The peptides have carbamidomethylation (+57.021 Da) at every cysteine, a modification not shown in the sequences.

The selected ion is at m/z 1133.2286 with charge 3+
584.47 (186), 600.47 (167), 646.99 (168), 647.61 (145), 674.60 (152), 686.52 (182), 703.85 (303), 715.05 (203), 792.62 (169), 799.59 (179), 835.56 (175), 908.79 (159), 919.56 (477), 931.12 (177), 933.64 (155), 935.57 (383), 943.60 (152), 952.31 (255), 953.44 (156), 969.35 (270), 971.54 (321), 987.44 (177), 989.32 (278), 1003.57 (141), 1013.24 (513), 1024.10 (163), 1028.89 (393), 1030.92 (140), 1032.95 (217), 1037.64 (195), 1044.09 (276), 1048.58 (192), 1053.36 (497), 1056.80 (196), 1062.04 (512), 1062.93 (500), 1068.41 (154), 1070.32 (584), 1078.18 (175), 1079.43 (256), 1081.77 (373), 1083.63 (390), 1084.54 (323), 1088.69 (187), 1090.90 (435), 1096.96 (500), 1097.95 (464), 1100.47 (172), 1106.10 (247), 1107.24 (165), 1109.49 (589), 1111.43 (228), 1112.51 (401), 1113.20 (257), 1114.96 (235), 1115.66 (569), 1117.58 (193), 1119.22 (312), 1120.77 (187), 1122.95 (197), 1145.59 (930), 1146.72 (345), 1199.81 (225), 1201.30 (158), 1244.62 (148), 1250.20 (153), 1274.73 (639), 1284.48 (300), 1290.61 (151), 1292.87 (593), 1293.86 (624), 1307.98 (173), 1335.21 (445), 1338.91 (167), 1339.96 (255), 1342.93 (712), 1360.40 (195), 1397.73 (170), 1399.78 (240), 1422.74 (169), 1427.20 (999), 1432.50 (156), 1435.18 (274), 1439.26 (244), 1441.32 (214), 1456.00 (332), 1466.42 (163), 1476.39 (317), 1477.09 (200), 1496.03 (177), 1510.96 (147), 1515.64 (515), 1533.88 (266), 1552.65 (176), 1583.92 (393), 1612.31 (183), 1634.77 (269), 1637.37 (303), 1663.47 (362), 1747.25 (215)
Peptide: SEEALALPRDFLLGAYQTEFPEGPTEQLM(+15.99)K picked at isotope +1 (highly likely)
Mods: oxidation on M29 | Formula: C152H234N36O50S | Monoisotopic mass: 3395.6595 Da | Bonds covered: 9 of 29 | From protein: Bifunctional epoxide hydrolase 2 (Ephx2, P34914) | Protein's organism: Mus musculus | Order not fixed by the main ion series: S1-P8, R9-L13, G14-A15, Y16-E19, G23-Q27, M29-K30
Marked peaks: {"y10": 1145.59, "y22^2": 1293.86, "y11": 1292.87, "b19^2": 1053.36, "y8": 919.56, "b15": 1583.92, "y10+i": 1146.72, "b13": 1456.00, "y17^2": 971.54, "b19-H2O^2": 1044.09, "y9": 1048.58, "b27^2": 1496.03, "b28^2": 1552.65, "b15^2": 792.62, "b26-H2O^2": 1422.74, "y11^2": 646.99}

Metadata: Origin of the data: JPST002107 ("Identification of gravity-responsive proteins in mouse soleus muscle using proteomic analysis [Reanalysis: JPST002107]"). The sample analysed here came from Mus musculus. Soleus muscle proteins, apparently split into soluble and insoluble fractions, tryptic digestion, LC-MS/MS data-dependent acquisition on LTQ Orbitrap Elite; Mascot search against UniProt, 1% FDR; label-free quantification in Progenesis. Protein digestion was performed with trypsin. Spectra were recorded on LTQ Orbitrap Elite using CID fragmentation. Fragment masses are of low resolution, good to about 0.5 m/z.